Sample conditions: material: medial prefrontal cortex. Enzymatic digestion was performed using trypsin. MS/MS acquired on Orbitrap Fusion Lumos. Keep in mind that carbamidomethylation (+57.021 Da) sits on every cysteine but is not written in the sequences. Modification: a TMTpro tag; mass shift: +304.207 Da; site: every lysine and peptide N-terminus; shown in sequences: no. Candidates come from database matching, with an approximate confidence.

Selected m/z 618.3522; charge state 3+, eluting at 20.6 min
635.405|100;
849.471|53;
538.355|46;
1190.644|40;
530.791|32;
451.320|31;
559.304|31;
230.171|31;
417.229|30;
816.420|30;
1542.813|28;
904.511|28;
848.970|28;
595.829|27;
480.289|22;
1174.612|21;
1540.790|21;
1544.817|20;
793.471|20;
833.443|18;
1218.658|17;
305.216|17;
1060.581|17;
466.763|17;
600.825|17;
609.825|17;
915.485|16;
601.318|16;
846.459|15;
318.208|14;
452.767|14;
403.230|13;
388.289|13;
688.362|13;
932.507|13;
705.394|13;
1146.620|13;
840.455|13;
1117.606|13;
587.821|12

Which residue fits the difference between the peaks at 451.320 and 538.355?
Difference 87.035, in line with serine (S) (residue mass 87.032).

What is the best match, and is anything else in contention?
RDEQVQGTPSK - 0.99

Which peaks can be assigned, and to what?
y3 (635.405); y2 (538.355); a8 (1190.644); b6²⁺ (530.791); y1 (451.320); b7²⁺ (559.304); b4²⁺ (417.229); b4-NH3 (816.420); y6-NH3 (904.511); y5 (793.471); b4 (833.443); b8 (1218.658); intact tag (305.216); b6 (1060.581); b5²⁺ (466.763); b8-H2O²⁺ (600.825); b8²⁺ (609.825); b5-NH3 (915.485); b8-NH3²⁺ (601.318); y3²⁺ (318.208); y6-NH3²⁺ (452.767); b3-NH3 (688.362); b5 (932.507); b3 (705.394); b7 (1117.606)

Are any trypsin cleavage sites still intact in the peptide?
n = 1; after R1.